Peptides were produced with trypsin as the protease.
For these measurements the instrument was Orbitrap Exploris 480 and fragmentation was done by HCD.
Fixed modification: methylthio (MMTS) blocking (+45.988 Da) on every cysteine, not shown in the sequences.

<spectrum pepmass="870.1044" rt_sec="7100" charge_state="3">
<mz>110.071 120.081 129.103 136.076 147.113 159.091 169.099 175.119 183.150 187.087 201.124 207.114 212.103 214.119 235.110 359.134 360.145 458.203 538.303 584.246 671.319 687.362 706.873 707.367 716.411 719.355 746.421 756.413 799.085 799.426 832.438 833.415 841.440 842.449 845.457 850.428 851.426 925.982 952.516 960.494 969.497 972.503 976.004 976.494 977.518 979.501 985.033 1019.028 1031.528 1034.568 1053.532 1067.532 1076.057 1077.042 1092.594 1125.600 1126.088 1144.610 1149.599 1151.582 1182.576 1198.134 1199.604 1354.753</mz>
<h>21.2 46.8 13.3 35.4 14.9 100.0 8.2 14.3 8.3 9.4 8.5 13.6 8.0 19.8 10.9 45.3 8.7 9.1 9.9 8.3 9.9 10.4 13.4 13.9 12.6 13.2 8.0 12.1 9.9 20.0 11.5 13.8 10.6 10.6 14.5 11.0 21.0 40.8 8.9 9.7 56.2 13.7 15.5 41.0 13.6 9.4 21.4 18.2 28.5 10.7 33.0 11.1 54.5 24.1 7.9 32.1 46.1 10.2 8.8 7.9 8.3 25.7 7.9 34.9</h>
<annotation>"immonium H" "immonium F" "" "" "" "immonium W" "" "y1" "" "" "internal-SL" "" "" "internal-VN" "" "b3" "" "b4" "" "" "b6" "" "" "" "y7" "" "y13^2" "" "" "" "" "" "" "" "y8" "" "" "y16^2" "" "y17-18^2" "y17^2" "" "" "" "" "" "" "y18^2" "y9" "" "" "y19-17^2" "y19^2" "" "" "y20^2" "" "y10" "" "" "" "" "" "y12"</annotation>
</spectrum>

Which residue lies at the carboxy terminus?
It is arginine (R).

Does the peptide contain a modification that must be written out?
No, there is none to report.

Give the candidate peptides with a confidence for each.
DGWVNVSPFDHPLIWEGNASLVR
Confidence: confident

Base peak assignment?
The peak at m/z 159.091 belongs to immonium W, i.e. the immonium ion of tryptophan.

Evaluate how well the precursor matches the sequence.
The calculated m/z comes out at 870.1030, for an error of +1.7 ppm.

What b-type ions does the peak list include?
b3, b4 and b6.

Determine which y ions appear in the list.
y1, y7, y8, y9, y10, y12, y13, y16, y17, y18, y19 and y20.